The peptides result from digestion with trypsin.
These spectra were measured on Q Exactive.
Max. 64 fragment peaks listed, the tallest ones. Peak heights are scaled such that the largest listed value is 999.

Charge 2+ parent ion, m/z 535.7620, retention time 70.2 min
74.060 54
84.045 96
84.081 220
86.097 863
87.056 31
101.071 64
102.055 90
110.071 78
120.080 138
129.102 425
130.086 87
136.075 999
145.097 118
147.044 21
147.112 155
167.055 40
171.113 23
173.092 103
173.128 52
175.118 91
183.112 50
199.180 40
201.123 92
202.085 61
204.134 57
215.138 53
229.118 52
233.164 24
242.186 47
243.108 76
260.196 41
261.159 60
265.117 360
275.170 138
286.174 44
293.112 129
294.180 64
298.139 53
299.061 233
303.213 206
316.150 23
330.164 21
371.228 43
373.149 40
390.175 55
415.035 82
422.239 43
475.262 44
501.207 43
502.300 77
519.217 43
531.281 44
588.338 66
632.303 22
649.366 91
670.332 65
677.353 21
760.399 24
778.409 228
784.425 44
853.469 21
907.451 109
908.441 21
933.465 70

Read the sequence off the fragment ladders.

In neutral form, the 2+ precursor at m/z 535.7620 has a mass of 1069.509 Da.

Starting from water plus a proton (19.018), the y series reads from the C-terminus:
y1 147.112: +128.094 = K
y2 260.196: +113.084 = L/I
y4 502.300: +242.104 = a gap that could be N + Q
y5 649.366: +147.066 = F
y6 778.409: +129.043 = E
y7 907.451: +129.042 = E
Going from the last y ion to the whole peptide (MH+): 163.07 = Y

Together the steps give YEEF(242.104 Da)LK, with each open stretch written as its mass. Mass does not tell L from I, so L stands for either.

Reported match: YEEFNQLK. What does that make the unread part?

242.104 = NQ (calculated 242.102)
The peptide's calculated mass is 1069.508 Da.

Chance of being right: 99%
Matched peaks: 136.08 -> imm(Y); 86.10 -> imm(L/I); 129.10 -> y1-H2O; 265.12 -> a2; 778.41 -> y6; 84.08 -> imm(K-NH3); 147.11 -> y1; 120.08 -> imm(F); 293.11 -> b2; 907.45 -> y7; 84.05 -> imm(E-H2O); 649.37 -> y5; 102.06 -> imm(E); 130.09 -> y1-NH3; 502.30 -> y4; 243.11 -> internal NQ; 101.07 -> imm(Q); 390.18 -> internal FNQ; 242.19 -> y2-H2O; 519.22 -> internal EFNQ; 371.23 -> y3-NH3; 260.20 -> y2; 87.06 -> imm(N); 760.40 -> y6-H2O